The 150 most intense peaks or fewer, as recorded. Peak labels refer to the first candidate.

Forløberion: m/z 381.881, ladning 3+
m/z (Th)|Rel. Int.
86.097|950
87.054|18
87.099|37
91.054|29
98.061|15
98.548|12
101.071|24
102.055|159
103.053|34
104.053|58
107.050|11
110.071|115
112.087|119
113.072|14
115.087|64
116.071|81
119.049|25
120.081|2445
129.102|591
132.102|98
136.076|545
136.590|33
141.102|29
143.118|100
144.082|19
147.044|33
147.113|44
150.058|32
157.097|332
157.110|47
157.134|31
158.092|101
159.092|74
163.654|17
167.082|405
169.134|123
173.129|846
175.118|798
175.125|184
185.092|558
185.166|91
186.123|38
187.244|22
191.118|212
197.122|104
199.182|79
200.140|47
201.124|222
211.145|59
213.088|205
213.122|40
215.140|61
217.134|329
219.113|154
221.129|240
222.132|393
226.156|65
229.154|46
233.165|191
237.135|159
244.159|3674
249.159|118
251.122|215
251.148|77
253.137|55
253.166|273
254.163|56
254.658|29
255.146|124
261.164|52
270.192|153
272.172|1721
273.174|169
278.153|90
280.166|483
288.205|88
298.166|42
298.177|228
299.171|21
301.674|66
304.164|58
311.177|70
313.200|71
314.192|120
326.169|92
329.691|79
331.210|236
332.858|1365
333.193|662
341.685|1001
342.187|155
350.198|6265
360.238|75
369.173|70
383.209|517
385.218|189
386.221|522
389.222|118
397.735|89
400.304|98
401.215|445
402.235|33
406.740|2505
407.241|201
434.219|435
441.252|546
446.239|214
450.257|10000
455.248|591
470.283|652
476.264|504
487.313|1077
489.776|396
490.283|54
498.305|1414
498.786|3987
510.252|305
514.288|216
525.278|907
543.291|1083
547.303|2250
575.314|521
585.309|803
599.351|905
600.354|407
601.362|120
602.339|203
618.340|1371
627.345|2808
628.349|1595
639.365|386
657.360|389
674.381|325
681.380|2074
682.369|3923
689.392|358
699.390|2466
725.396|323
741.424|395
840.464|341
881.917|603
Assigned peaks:
175.118	y1 +R
487.313	y4 +GVR
244.159	y4++
602.339	y5 +D
301.674	y5++
699.390	y6 +P
350.198	y6++
406.740	y7++ +L
450.257	y8++ +S
498.786	y9++ +P
332.858	y9+++
157.110	y1-H2O
158.092	y1-NH3
314.192	y2-NH3
470.283	y4-NH3
585.309	y5-NH3
681.380	y6-H2O
682.369	y6-NH3
341.685	y6-NH3++
397.735	y7-H2O++
441.252	y8-H2O++
489.776	y9-H2O++
217.134	a2
304.164	a3
129.102	internal GV-CO
157.097	internal GV
167.082	internal PS-H2O
173.129	internal SL-CO
185.092	internal PS
201.124	internal SL
211.145	internal LP
213.088	internal PD
280.166	internal PSL-H2O
298.177	internal PSL
313.200	internal GVR
326.169	internal LPD
525.278	internal PDGVR
86.097	Imm-L/I
112.087	Imm-R-NH3
120.081	Imm-F
87.099	Imm-L/I isotope
333.193	y9+++ isotope
342.187	y6-NH3++ isotope
407.241	y7++ isotope
Top hit: FPSLPDGVRR
Confidence in the match: 0.99
Lower-ranked matches: nothing close
Matched intensity: 65%
Bonds covered: 7 of 9
Protein match: Collagen alpha-2(XI) chain (Col11a2, Q64739)
Residues whose order the peaks leave open: G7-R9

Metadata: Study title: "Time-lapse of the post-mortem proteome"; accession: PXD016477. The analysed material came from Mus musculus. The sample: strain: CBB6F1; material: mandible (dentary); genotype: wild type; treatment: post-mortem at 21 °C; time: 24 h post-mortem. For digestion, trypsin was used. The mass spectrometer used for acquisition was Q Exactive.